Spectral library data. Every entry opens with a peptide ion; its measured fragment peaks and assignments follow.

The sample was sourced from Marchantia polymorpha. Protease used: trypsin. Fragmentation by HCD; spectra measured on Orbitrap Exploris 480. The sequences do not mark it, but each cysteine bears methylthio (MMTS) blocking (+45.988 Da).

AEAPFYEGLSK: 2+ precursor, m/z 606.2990
120.081 10 imm F
127.086 3
128.107 5
129.102 14 y1-H2O
130.086 8 y1-NH3
131.070 8
136.076 5 imm Y
147.113 13 y1
149.080 4
153.102 8
155.081 5
155.118 3
157.097 3
169.097 2
171.113 14
173.092 12 a2
173.128 16
175.119 4
181.097 6
183.113 30
185.092 7
199.108 7
201.087 22 b2
201.123 10
203.121 4
217.133 6
234.145 4 y2
238.155 4
240.134 3
245.128 5
278.151 4
284.160 15
333.213 7
353.182 4
369.212 3
404.249 4 y4
407.755 27
446.296 4
447.276 4
456.281 100
466.264 5
470.741 12 y8^2
482.296 3
497.800 12
533.293 4 y5
539.318 6
559.380 4
569.328 3
579.349 7
630.416 4
648.369 5
650.386 2
666.381 6
696.356 9 y6
717.450 15
747.437 6
765.451 6
814.502 77
843.424 11 y7
911.555 65
940.475 11 y8
1011.516 3 y9
1012.606 15
1113.654 3
Reliability: 99%

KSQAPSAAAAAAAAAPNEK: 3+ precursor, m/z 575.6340
129.102 12 y1-H2O
141.102 3 internal AP-CO
143.081 27 internal AA
147.112 4 y1
169.097 9 internal AP
212.103 11 internal PN
214.118 18 internal AAA
216.098 3 internal SQ
240.134 4 internal AAP
258.144 5 y2-H2O
276.155 8 y2
285.155 8 internal AAAA
287.134 3 internal SQA
326.674 7 b7-H2O^2
327.165 6 b3-NH3
335.679 5 b7^2
341.145 17 internal PNE
344.192 3 b3
356.193 4
359.155 4
362.683 3 b8-NH3^2
371.197 29 b8^2
373.171 5 y3-NH3
390.198 8 y3
392.718 3
397.710 3 b9-H2O^2
398.203 12 b4-NH3
406.716 47 b9^2
412.183 5 internal APNE
415.229 12 b4
428.237 3
433.230 3 b10-H2O^2
433.722 4 b10-NH3^2
442.234 46 b10^2
469.240 17 y4-H2O
470.221 11 y4-NH3
477.753 25 b11^2
483.219 3
486.266 3
487.250 100 y4
513.271 9 b12^2
540.277 10 y5-H2O
557.305 3
558.287 40 y5
581.303 3 b6-H2O
599.315 3 b6
611.314 5 y6-H2O
628.342 3
629.324 51 y6
652.340 3 b7-H2O
670.350 26 b7
700.361 51 y7
723.376 3 b8-H2O
741.387 51 b8
771.398 38 y8
784.428 3 a9
794.413 4 b9-H2O
795.404 3 b9-NH3
812.424 60 b9
842.435 17 y9
883.461 36 b10
913.472 6 y10
954.498 13 b11
1025.535 3 b12
Reliability: 99%